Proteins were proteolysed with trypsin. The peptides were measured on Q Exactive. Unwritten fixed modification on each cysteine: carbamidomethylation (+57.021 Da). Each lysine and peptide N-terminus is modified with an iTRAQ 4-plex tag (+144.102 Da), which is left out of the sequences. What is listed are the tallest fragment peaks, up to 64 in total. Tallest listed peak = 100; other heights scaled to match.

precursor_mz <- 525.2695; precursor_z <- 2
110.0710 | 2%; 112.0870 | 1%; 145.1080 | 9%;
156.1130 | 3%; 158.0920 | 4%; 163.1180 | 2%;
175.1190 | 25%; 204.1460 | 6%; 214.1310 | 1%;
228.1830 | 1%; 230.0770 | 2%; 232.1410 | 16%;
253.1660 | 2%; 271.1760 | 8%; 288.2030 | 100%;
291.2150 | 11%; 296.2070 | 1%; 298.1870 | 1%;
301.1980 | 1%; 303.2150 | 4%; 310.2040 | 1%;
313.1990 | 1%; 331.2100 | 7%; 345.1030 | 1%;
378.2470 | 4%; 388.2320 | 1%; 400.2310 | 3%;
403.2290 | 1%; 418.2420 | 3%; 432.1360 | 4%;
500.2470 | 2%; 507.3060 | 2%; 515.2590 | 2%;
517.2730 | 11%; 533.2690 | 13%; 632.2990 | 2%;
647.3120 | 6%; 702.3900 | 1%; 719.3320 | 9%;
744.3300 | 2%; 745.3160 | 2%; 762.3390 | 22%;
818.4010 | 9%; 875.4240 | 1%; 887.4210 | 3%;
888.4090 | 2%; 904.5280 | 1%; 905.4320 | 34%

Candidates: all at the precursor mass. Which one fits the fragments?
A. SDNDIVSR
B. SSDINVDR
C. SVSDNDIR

C, which is SVSDNDIR.

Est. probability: 0.99
Marked peaks:
- 112.0870: imm R-NH3
- 145.1080: intact tag
- 158.0920: y1-NH3
- 175.1190: y1
- 204.1460: a1
- 230.0770: DN internal
- 232.1410: b1
- 271.1760: y2-NH3
- 288.2030: y2
- 303.2150: a2
- 313.1990: b2-H2O
- 331.2100: b2
- 345.1030: DND internal
- 400.2310: b3-H2O
- 403.2290: y3
- 418.2420: b3
- 432.1360: SDND internal
- 500.2470: y4-NH3
- 515.2590: b4-H2O
- 517.2730: y4
- 533.2690: b4
- 632.2990: y5
- 647.3120: b5
- 719.3320: y6
- 744.3300: b6-H2O
- 745.3160: b6-NH3
- 762.3390: b6
- 818.4010: y7
- 875.4240: b7